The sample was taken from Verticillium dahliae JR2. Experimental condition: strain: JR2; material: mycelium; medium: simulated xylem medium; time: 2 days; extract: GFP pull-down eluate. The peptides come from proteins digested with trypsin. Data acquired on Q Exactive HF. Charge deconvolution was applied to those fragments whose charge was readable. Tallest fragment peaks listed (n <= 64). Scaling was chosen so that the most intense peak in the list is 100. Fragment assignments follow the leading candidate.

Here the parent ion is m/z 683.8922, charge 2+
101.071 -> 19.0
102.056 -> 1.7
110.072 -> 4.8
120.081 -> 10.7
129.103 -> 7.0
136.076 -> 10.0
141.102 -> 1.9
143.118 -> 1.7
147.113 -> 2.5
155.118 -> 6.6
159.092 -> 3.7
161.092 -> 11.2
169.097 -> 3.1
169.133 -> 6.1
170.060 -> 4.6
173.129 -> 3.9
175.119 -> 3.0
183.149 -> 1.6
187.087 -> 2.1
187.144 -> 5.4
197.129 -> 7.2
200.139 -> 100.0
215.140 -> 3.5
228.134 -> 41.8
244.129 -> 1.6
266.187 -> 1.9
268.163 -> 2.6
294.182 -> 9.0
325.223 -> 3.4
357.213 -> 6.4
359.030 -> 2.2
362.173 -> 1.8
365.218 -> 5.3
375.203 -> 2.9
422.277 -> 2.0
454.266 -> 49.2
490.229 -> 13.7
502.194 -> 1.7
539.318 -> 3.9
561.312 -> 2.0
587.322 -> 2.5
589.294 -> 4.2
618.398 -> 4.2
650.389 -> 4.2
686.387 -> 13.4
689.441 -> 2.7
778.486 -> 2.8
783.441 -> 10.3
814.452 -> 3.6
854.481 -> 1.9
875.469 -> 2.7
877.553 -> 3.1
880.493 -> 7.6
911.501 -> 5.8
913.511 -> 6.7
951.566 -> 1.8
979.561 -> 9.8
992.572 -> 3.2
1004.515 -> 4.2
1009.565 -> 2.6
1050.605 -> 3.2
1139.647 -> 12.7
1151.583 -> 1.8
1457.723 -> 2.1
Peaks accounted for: 161.092 y2 +AA | 357.213 y4 +PV | 454.266 y5 +P | 650.389 y7 +PV | 778.486 y8 +K | 877.553 y9 +V | 992.572 y10 +D | 1139.647 y11 +F | 228.134 b2 +(cam)-AV | 375.203 b3 +F | 490.229 b4 +D | 589.294 b5 +V | 814.452 b7 +KP | 913.511 b8 +V | 101.071 a1 | 200.139 a2 | 169.133 internal PV-CO | 197.129 internal PV | 268.163 internal PVA | 294.182 internal PVP | 325.223 internal VKP | 362.173 internal VFD | 365.218 internal PPVA | 422.277 internal KPVP | 120.081 imm(F)
Rank 1: (cam)-AVFDVKPVPPVAA
Estimated probability: 0.75
Precursor neutral mass: 1365.770 Da